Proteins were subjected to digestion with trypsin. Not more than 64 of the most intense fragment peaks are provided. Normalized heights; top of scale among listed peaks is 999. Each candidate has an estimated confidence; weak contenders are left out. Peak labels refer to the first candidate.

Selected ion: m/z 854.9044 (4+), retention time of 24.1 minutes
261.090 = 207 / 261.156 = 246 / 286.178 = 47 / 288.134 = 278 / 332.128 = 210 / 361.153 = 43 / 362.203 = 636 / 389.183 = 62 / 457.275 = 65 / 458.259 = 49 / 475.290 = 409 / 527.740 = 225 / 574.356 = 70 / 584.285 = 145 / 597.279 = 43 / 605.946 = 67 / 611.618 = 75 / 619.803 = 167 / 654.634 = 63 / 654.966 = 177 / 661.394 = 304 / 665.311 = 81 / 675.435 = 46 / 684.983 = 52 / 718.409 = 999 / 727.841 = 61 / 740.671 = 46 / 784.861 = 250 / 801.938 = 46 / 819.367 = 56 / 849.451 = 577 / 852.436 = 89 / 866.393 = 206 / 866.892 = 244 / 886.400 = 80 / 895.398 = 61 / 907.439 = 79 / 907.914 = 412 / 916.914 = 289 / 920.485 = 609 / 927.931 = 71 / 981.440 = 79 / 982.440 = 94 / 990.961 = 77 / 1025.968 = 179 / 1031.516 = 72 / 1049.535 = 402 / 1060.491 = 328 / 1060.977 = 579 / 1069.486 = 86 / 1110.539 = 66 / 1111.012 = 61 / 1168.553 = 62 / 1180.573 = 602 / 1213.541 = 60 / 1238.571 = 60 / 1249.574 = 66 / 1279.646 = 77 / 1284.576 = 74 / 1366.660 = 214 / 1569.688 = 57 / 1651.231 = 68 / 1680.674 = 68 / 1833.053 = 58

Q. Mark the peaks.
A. 261.090: ME internal | 261.156: y2 | 332.128: MEA internal | 362.203: y3 | 389.183: ASVM internal | 457.275: y4-H2O | 458.259: y4-NH3 | 475.290: y4 | 527.740: b8 2+ | 574.356: y5 | 584.285: b9 2+ | 611.618: b15 3+ | 619.803: b10 2+ | 661.394: y6 | 665.311: b5 | 718.409: y7 | 727.841: b12 2+ | 784.861: b13 2+ | 849.451: y8 | 866.393: b14 2+ | 866.892: b14 2+ 13C | 907.439: b7 | 907.914: b15-H2O 2+ | 916.914: b15 2+ | 920.485: y9 | 981.440: b26 3+ | 1025.968: b17 2+ | 1031.516: y10-H2O | 1049.535: y10 | 1060.491: b18-H2O 2+ | 1060.977: b18-NH3 2+ | 1069.486: b18 2+ | 1180.573: y11 | 1279.646: y12 | 1284.576: b22 2+ | 1366.660: y13

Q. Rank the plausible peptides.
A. RQNEHLEM[Oxidation]IASENYTFASVMEAMGSVLTNK (near certain, 99%)

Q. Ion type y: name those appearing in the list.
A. y2, y3, y4, y5, y6, y7, y8, y9, y10, y11, y12 and y13.

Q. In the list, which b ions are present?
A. b5, b7, b8, b9, b10, b12, b13, b14, b15, b17, b18, b22 and b26.